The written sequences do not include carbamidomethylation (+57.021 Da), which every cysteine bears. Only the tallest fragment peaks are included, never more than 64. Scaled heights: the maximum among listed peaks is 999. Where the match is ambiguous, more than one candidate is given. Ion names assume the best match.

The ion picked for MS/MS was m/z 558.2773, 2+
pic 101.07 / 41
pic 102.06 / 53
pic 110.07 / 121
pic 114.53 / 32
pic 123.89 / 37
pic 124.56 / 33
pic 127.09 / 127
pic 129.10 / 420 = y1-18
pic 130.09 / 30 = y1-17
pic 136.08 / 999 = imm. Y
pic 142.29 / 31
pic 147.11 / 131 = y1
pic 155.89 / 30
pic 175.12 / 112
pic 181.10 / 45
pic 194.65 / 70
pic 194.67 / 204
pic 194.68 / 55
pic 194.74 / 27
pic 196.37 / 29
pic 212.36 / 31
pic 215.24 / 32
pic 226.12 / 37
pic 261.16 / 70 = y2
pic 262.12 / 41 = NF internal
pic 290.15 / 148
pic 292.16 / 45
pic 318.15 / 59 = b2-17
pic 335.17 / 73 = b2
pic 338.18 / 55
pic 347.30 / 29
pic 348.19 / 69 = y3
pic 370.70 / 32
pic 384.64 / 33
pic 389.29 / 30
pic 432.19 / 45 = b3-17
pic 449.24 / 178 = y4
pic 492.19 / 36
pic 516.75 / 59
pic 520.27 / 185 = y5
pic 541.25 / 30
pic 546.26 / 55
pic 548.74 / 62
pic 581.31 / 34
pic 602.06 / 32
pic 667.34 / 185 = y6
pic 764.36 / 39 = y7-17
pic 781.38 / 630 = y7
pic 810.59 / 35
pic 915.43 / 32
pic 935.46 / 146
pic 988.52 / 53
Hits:
  (carb)-YKNFATSNK (99%)
PTMs: carbamylation on the N-terminus
Chemical formula: C49H74N14O16
Calculated monoisotopic mass: 1114.5407 Da
Precursor error: -0.6 ppm
Intensity explained: 60%
Bonds covered: 7 of 8
Protein match: Apolipoprotein B-100 (APOB, P04114)

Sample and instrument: Derived from Homo sapiens. The sample: extract: depleted plasma, basic reversed-phase peptide fraction; fraction: 6. The proteins were cleaved with trypsin. Fragment ions were generated by HCD.